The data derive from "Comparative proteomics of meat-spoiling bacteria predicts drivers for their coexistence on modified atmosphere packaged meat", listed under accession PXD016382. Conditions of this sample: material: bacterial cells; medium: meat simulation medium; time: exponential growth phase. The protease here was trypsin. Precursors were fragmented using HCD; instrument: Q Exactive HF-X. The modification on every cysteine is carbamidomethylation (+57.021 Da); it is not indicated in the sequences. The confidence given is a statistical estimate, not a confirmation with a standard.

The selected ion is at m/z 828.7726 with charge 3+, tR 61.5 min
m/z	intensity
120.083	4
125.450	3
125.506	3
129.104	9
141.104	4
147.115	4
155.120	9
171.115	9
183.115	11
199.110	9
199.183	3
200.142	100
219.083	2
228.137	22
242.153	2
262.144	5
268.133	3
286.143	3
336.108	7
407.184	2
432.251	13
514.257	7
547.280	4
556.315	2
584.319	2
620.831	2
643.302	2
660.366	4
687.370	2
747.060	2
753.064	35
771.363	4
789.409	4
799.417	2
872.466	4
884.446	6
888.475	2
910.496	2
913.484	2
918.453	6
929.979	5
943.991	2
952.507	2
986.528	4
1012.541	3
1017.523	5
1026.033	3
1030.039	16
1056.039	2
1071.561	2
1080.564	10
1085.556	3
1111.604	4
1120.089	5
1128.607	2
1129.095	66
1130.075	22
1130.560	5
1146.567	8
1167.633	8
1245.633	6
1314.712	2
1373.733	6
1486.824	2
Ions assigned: y1 147.12; y2 262.14; y4 432.25; y5 547.28; y6 660.37; y7 789.41; y8 918.45; y9 1017.52; y10 1146.57; y11 1245.63; y12 1373.73; y12 2+ 687.37; y13 1486.82; y15 2+ 872.47; y16 2+ 929.98; y17 2+ 986.53; y18 2+ 1030.04; y19 2+ 1080.56; y20 2+ 1129.10; y20 3+ 753.06; b2 228.14; y1-H2O 129.10; y19-H2O 2+ 1071.56; y20-H2O 2+ 1120.09; a2 200.14; int. GL 171.12; int. PT 199.11; int. QI 242.15; int. PTS-H2O 268.13; int. PTS 286.14; int. PTSLD 514.26; int. PTSLDE 643.30
Putative peptide: NIPTSLDEQIKVEVEEIDGLDK
Probability: 50%
Also possible: NIPTSLDEQIKVEVEELDGLDK 50%
The sequence fits with Ile and with Leu.
Observed mass: 2483.296 Da